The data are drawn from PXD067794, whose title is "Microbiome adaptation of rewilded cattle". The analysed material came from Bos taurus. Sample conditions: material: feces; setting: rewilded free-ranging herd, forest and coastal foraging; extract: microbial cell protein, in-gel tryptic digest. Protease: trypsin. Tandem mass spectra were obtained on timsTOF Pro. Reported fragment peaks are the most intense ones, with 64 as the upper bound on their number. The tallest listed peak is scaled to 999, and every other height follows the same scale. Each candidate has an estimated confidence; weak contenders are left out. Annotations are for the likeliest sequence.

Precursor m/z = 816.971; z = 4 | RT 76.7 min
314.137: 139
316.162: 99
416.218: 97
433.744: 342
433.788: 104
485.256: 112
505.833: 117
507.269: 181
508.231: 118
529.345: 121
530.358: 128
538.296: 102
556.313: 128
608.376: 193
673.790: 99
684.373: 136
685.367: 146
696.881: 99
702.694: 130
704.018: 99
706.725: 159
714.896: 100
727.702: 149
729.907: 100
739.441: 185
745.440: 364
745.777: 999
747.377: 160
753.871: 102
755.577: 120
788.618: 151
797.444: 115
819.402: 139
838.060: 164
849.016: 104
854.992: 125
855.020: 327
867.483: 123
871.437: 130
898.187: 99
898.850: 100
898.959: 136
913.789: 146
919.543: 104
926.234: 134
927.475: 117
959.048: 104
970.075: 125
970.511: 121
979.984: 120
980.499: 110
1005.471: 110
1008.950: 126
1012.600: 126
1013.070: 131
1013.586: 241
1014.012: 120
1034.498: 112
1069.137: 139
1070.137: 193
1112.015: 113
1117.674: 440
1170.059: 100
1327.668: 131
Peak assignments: 855.020 [y16^2+] | 919.543 [y17^2+ +E] | 1012.600 [y19^2+ +SV] | 1069.137 [y20^2+ +L] | 1117.674 [y21^2+ +P] | 745.440 [y21^3+] | 556.313 [b6] | 684.373 [b7 +Q] | 797.444 [b8 +L] | 538.296 [b6-H2O]
Leading candidate: LQGGLSQLSFPLSVEPALGPYKVVLLKEPGK (strong)
PTMs: none
Calculated monoisotopic mass: 3263.8533 Da
Intensity explained: 20%
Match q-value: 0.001
Protein: Pregnancy zone protein (LOC506828, F1MJK3)
Species: Bos taurus
Neutral mass: 3263.855 Da
Stretches of unproven order: L1-S6, S9-F10, S13-V14, P16-K31